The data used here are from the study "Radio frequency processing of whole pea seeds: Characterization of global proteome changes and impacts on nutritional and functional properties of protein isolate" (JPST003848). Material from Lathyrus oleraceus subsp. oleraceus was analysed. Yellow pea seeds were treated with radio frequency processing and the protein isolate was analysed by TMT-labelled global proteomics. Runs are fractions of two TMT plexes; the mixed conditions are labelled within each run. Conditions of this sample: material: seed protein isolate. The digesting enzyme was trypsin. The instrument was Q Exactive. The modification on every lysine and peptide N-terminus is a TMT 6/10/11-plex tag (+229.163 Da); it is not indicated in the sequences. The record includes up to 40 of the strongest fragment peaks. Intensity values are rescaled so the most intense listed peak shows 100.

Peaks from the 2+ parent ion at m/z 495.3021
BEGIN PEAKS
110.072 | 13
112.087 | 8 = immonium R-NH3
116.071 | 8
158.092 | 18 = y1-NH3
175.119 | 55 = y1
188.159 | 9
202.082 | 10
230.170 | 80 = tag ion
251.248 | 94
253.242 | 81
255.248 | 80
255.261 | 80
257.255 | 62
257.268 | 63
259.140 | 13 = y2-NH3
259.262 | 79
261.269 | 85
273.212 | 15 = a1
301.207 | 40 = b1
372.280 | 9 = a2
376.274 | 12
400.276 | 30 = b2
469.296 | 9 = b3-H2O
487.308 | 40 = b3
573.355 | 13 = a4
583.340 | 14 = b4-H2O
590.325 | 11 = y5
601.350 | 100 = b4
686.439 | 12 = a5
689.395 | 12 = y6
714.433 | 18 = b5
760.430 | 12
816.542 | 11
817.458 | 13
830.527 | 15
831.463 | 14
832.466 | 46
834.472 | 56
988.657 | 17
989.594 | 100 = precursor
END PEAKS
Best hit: AVSNLTR - firm
Modifications: only the fixed ones | Chemical formula: C39[13C]4H77N12[15N]O13 | Cleavages seen: 6 of 6 | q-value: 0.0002 | Measured neutral mass: 988.590 Da | Order taken from the database: none